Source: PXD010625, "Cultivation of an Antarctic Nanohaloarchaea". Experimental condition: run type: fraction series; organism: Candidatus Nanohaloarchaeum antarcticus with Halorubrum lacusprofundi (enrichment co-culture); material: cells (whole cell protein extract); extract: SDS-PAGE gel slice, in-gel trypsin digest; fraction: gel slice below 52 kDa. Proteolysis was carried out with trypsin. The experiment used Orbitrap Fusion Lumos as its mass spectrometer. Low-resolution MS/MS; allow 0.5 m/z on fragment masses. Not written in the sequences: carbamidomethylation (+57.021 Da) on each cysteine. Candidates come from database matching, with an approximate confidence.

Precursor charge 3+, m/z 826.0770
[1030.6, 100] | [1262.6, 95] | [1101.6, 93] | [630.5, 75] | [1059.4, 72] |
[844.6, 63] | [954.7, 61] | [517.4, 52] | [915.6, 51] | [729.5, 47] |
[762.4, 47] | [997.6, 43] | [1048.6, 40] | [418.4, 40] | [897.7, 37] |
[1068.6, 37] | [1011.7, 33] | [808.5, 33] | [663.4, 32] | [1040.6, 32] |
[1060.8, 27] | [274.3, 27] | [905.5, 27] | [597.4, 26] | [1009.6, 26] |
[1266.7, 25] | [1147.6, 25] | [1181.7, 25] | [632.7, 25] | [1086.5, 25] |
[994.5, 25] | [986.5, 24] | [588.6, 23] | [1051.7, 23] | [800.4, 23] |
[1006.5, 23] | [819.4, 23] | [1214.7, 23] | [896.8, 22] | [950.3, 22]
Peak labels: 418.4 y4+, 517.4 y5+, 630.5 y6+, 729.5 y7+, 844.6 y8+, 915.6 y9+, 1030.6 y10+, 1101.6 y11+, 1214.7 y12+, 663.4 b6+, 762.4 b7+, 819.4 b8+, 1048.6 b11+, 1147.6 b12+, 1262.6 b13+, 905.5 a10+
Possible peptides:
- VTGFEEVGGGDVDIADADVLVSVGR, 0.99
Modifications: none
Molecular formula: C106H170N28O40
Measured neutral mass: 2475.209 Da
Stretches of unproven order: V1-E6, G9-D11, S22-R25